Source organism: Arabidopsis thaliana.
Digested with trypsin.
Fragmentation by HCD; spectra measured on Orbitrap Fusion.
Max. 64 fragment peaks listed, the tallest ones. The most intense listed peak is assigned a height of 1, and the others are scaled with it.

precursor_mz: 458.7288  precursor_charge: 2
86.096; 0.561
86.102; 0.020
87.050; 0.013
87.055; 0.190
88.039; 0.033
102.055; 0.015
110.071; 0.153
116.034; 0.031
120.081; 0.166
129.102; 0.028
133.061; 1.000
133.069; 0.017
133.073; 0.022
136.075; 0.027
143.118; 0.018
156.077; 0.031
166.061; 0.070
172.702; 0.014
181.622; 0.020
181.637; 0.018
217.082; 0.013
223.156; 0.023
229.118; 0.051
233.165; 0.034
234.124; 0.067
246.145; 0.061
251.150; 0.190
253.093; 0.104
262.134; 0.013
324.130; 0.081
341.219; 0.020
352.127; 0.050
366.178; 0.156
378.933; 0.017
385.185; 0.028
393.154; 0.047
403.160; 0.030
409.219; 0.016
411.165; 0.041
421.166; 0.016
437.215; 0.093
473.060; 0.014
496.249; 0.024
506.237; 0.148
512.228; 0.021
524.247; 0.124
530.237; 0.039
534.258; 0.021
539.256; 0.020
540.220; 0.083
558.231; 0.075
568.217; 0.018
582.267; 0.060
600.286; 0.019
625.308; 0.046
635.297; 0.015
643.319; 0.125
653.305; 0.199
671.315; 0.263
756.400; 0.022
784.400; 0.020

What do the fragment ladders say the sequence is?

With m/z 458.7288 and charge 2+, the precursor has a neutral mass of 915.443 Da.

b-ion series, N-terminus onward, starting at 1.007 (a proton):
b2 251.150: +250.143 = perhaps H + L/I (order unknown)
b3 366.178: +115.028 = D
b4 437.215: +71.037 = A
b5 524.247: +87.032 = S
b6 671.315: +147.068 = F
b7 784.400: +113.085 = L/I
MH+ less water exceeds the last b ion by 114.04, corresponding to N

That gives (250.143 Da)DASFLN; these steps do not settle the rest. L stands for leucine or isoleucine, which have the same mass.

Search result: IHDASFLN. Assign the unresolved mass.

Gap 250.143 -> IH (250.143)
The whole peptide comes to 915.445 Da, against 915.443 measured.

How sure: 99%
Ions assigned:
133.061  y1
86.096  imm L/I
671.315  b6
653.305  b6-H2O
251.150  b2
87.055  imm N
120.081  imm F
366.178  b3
110.071  imm H
506.237  b5-H2O
643.319  a6
524.247  b5
253.093  HD internal
437.215  b4
324.130  HDA internal
246.145  y2
229.118  y2-NH3
411.165  HDAS internal
88.039  imm D
116.034  y1-NH3
496.249  a5
223.156  a2
756.400  a7
534.258  y5-NH3
784.400  b7
409.219  a4